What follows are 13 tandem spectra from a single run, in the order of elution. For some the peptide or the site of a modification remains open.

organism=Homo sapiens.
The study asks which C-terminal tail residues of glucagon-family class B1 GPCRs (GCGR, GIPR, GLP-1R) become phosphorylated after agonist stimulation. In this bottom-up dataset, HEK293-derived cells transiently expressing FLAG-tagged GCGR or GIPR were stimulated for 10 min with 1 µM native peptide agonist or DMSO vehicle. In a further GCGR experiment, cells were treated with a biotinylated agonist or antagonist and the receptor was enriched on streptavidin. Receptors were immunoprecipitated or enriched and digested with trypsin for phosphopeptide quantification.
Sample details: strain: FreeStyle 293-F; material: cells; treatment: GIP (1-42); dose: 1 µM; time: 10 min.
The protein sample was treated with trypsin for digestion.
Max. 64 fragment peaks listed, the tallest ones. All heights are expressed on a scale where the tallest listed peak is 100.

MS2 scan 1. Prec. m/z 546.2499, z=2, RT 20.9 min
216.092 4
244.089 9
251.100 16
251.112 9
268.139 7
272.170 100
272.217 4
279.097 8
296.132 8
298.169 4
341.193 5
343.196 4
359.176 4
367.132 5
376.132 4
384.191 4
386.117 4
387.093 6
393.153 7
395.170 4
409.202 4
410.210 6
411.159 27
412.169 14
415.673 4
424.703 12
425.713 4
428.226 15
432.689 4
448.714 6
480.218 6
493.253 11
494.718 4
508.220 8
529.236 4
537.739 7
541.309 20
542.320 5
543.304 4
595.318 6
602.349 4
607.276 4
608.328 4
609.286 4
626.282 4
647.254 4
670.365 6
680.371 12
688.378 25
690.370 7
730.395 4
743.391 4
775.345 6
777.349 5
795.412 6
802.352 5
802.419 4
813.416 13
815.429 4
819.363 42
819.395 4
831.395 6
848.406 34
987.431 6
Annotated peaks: y2 +H[+57.0215]K 341.193; y3 +S 428.226; y4 +L 541.309; y5 +F 688.378; y6 +C[+57.0215] 848.406; y6²⁺ 424.703; b2 +NE 244.089; y3-H2O 410.210; y5-H2O 670.365; y7-H2O²⁺ 480.218; b3-H2O 386.117; b3-NH3 387.093; b5-NH3 647.254; a3 376.132; parent-NH3²⁺ 537.739; internal C[+57.0215]FLS 508.220
Best candidate: NEC[+57.0215]FLSH[+57.0215]K
Confidence: medium

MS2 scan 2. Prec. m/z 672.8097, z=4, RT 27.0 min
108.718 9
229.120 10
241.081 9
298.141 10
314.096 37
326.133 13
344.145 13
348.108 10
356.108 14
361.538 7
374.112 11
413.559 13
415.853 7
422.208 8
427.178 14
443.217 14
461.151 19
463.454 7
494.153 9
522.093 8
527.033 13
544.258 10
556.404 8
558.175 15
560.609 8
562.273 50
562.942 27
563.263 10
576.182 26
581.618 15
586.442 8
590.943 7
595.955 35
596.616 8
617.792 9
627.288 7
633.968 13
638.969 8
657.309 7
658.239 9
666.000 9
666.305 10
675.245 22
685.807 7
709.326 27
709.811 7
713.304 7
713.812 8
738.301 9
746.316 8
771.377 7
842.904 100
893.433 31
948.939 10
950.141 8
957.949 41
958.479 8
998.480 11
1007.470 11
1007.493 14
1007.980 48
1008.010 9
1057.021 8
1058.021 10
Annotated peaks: y11²⁺ 709.326; y14²⁺ +PAV 842.904; y14³⁺ 562.273; y15²⁺ +T 893.433; y15³⁺ 595.955; y16²⁺ +E 957.949; y16³⁺ 638.969; y17²⁺ +V 1007.493; y18²⁺ +V 1057.021; b4 461.151; b5 +D 576.182; b6 +V 675.245; y16-H2O²⁺ 948.939; y17-H2O²⁺ 998.480; b3-H2O 314.096; internal VE 229.120; internal EDV-H2O 326.133; internal EDV 344.145; internal EDVV 443.217
Best candidate: DSEEDVVETPAVSHDEHTH[+57.0215]QEIK
Confidence: very low
Other candidates: DSEEDVVETPAVSHDEH[+57.0215]THQEIK - very low; DSEEDVVETPAVSH[+57.0215]DEHTHQEIK - very low

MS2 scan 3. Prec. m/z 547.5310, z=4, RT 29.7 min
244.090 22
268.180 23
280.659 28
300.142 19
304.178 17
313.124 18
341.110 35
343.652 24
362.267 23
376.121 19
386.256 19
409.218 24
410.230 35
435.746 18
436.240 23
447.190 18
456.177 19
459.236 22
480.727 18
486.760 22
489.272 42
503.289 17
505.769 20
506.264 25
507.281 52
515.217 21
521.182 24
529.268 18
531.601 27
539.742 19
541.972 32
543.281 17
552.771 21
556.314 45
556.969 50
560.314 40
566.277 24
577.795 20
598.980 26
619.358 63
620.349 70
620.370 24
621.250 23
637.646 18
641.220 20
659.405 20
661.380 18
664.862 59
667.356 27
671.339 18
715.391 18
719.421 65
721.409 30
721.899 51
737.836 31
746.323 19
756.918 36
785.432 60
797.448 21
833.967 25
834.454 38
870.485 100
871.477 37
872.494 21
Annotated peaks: y3 +E[+57.0215]KR 489.272; y4 +A 560.314; y4²⁺ 280.659; y7 +PNV 870.485; y7²⁺ 435.746; y11²⁺ 664.862; y12²⁺ +I 721.409; y13²⁺ +A 756.918; y14²⁺ +G 785.432; y15²⁺ +P 833.967; y15³⁺ 556.314; y17⁴⁺ +NY 486.760; b2 +DQ 244.090; b7 746.323; b15³⁺ 543.281; y10-H2O²⁺ 620.349; b3-NH3 341.110
Best candidate: DQNYPGAIAIHHPNVAE[+57.0215]KR
Confidence: low
Other candidates: DQNYPGAIAIHHPNVAEK[+57.0215]R - very low

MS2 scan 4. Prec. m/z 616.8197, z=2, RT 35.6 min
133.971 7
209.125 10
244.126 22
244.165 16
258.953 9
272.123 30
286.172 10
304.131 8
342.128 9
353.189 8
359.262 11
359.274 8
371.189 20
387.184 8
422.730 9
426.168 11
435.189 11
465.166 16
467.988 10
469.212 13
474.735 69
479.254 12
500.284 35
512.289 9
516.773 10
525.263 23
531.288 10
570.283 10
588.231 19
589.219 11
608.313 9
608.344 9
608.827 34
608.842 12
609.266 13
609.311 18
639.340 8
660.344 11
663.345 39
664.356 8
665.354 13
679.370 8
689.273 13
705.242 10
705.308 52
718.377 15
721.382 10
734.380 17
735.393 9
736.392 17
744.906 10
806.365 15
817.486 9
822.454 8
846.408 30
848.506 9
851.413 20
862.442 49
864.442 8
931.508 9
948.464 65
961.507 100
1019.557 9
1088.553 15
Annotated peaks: y4 500.284; y5 +Y 663.345; y6 +A 734.380; y7 +Q 862.442; y8 +V 961.507; b2 +[+57.0215]-DV 272.123; b3 +V 371.189; b5 +QA 570.283; a2 244.126
Best candidate: [+57.0215]-DVVQAYPEVR
Confidence: low
Other candidates: D[+57.0215]VVQAYPEVR - very low

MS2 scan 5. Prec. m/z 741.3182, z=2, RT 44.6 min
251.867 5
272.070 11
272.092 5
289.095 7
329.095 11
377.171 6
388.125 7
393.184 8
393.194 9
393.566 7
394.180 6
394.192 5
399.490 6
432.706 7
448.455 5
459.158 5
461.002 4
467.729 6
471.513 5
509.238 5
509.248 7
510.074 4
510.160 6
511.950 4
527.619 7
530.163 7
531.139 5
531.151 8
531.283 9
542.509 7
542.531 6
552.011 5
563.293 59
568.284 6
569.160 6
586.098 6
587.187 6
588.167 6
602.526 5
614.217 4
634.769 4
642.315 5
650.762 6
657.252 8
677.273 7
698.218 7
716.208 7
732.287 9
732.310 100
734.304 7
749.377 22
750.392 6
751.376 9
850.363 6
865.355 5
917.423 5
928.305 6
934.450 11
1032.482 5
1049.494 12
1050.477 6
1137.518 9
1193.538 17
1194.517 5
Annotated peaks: y2 +W[+31.9898]R 393.184; y4 +GL 563.293; y5 +W 749.377; y7 +GQ 934.450; y7²⁺ 467.729; y8 +D 1049.494; y10 +GS 1193.538; y11²⁺ +C[+57.0215] 677.273; b2 +QC[+57.0215] 289.095; y7-NH3 917.423; b2-NH3 272.070; b3-NH3 329.095; b5-H2O 530.163; b5-NH3 531.151; b6-H2O 587.187; b6-NH3 588.167; parent-H2O²⁺ 732.310
Best candidate: QC[+57.0215]GSDGQWGLW[+31.9898]R
Confidence: fairly high

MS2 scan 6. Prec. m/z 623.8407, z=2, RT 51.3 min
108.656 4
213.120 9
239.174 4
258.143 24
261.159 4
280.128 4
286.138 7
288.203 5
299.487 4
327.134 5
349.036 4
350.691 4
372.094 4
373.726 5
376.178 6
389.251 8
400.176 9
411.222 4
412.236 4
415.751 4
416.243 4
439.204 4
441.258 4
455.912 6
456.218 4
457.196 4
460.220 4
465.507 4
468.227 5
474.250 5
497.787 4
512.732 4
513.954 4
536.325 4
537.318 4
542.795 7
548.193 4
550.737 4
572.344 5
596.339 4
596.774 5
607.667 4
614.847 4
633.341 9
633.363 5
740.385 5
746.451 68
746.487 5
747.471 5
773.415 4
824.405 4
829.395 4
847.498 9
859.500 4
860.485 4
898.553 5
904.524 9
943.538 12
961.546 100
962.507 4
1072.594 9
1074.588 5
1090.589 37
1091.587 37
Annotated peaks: y2 +LR 288.203; y3 +T 389.251; y4 +F 536.325; y6 +PL 746.451; y6²⁺ 373.726; y7 +T 847.498; y8 +G 904.524; y9 +G 961.546; y10 +E 1090.589; b2 +[+57.0215]-VE 286.138; b4 +GG 400.176; y9-H2O 943.538; y10-H2O 1072.594; a2 258.143; parent-H2O²⁺ 614.847; internal LF 261.159; internal PLFTL 572.344; y10 M+1 1091.587
Best candidate: [+57.0215]-VEGGTPLFTLR
Confidence: medium

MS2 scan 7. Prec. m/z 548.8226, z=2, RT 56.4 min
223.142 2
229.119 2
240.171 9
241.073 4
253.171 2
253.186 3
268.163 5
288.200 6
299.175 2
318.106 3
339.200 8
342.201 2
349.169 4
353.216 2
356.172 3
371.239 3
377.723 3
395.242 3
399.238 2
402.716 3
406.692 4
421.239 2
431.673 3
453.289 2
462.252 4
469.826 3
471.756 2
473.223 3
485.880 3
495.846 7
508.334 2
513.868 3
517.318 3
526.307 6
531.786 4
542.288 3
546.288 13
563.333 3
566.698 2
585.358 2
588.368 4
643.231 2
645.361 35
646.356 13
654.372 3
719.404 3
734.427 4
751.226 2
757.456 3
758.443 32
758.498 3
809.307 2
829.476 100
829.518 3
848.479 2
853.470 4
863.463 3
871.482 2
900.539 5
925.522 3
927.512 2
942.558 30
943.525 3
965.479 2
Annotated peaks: nothing assigned
Best candidate: no confident match

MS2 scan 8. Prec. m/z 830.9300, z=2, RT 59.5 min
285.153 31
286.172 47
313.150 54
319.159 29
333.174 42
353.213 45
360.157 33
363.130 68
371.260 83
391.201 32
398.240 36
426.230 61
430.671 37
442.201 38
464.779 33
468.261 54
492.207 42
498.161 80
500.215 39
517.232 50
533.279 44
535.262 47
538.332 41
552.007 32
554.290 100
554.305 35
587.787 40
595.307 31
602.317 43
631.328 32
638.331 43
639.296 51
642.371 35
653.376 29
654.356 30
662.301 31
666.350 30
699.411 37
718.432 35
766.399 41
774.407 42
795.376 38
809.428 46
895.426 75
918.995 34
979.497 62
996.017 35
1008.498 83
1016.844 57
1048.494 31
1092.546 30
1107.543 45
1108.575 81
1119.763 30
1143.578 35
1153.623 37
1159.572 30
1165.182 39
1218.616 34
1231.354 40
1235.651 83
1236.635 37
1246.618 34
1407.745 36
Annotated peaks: y2 +D[+57.0215]K 319.159; y5 +YLA 666.350; y7 +ND 895.426; y8 +L 1008.498; y10 +QV 1235.651; b4 313.150; b5 +L 426.230; b6 +Q 554.290; y10-NH3 1218.616; a4 285.153; a5 398.240
Best candidate: SPAGLQVLNDYLAD[+57.0215]K
Confidence: very low

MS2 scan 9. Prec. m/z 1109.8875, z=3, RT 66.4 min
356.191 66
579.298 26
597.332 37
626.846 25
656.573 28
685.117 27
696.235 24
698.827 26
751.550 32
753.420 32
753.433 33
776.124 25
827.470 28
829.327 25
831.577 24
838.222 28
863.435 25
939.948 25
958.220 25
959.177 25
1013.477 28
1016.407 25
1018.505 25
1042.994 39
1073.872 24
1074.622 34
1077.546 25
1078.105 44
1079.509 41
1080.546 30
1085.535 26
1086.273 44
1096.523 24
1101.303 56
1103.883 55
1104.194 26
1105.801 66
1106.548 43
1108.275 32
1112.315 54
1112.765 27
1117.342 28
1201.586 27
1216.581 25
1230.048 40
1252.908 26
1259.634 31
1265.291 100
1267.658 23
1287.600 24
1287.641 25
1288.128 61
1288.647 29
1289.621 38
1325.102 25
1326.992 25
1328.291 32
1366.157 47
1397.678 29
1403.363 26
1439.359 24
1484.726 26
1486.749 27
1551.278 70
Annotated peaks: nothing assigned
Best candidate: unidentified

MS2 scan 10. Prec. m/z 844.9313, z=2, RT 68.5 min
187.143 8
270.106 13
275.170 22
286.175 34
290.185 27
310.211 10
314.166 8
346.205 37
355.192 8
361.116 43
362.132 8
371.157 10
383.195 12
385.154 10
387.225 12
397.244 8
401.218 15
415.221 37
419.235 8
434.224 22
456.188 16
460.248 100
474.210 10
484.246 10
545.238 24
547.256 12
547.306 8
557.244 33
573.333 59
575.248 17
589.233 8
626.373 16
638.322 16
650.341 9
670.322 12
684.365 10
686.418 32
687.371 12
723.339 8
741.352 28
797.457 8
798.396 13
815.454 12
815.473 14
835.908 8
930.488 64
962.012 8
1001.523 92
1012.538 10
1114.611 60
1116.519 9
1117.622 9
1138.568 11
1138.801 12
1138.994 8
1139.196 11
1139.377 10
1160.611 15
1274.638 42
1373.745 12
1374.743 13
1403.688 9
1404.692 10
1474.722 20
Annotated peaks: nothing assigned
Best candidate: none found

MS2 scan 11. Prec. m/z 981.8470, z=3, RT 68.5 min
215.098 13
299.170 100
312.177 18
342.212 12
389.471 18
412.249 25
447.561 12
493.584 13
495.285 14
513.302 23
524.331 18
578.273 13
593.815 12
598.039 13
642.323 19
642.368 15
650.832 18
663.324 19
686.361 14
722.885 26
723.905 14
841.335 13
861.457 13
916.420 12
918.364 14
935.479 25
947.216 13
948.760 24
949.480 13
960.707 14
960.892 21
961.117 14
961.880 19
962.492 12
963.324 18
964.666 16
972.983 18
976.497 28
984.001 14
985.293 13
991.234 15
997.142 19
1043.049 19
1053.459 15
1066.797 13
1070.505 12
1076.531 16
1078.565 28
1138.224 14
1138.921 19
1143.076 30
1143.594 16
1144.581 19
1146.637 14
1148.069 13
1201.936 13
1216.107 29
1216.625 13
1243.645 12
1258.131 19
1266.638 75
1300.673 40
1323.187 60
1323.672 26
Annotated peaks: y2 +HR 312.177; y4 +LV 524.331; y11 1300.673; y11²⁺ 650.832; y12²⁺ +A 686.361; y16²⁺ 935.479; y21²⁺ 1216.107; y22²⁺ +T 1266.638; y23²⁺ +L 1323.187; b2 +[+57.0215]-IQ 299.170; b3 +L 412.249; b4 +T 513.302; y11-NH3²⁺ 642.323; y22-NH3²⁺ 1258.131; b4-H2O 495.285; b5-H2O 642.368
Best candidate: [+57.0215]-IQLTFEATLQQLEAPYNSDTVLVHR
Confidence: low

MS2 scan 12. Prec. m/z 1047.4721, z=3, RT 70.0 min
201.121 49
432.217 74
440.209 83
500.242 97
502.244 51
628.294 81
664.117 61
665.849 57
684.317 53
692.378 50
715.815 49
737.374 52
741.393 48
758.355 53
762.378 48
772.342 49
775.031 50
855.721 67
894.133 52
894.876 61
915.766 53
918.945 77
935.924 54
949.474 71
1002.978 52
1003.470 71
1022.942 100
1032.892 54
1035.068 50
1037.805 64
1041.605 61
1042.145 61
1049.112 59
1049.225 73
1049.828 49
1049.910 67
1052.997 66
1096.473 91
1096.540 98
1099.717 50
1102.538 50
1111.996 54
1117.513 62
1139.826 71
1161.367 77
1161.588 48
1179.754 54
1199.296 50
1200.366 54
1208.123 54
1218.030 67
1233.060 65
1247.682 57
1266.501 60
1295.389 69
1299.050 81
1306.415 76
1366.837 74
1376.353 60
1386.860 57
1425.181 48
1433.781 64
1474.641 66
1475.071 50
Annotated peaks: y3 +QER 432.217; y5 +FL 692.378; y7 +EQ 949.474; y8 +F 1096.540; b15²⁺ 894.876; b18²⁺ +AAN 1022.942; b19²⁺ +F 1096.473; b25-H2O²⁺ 1474.641
Best candidate: [+57.0215]-FTLDC[+57.0215]THPVEDGIMDAANFEQFLQER
Confidence: very low
Other candidates: FTLDC[+57.0215]THPVEDGIM[+57.0215]DAANFEQFLQER - very low

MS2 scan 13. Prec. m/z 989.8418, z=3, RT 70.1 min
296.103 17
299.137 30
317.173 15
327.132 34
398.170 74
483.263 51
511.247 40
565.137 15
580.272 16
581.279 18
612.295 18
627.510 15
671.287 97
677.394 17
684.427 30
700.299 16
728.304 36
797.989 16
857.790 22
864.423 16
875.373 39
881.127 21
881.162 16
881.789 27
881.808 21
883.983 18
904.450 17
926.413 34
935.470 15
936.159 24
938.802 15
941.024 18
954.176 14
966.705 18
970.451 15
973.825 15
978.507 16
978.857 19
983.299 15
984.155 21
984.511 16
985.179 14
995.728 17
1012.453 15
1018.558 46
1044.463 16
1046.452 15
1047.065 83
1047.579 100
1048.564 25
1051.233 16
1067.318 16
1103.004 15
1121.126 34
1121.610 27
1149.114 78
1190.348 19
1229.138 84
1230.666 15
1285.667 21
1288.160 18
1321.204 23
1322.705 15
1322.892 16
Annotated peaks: y6 684.427; y16²⁺ 883.983; y19²⁺ +GVL 1018.558; y20²⁺ +G 1047.065; y22²⁺ +GF 1149.114; y23²⁺ +C[+57.0215] 1229.138; y24²⁺ +L 1285.667; y25²⁺ +A 1321.204; y25³⁺ 881.127; b2 +YY 327.132; b3 +A 398.170; b4 +L 511.247; b5 +C[+57.0215] 671.287; b6 +G 728.304; b7 +F 875.373; a2 299.137; parent-NH3³⁺ 984.155
Best candidate: YYALC[+57.0215]GFGGVLSC[+57.0215]GLTH[+57.0215]TAVVPLDLVK
Confidence: very low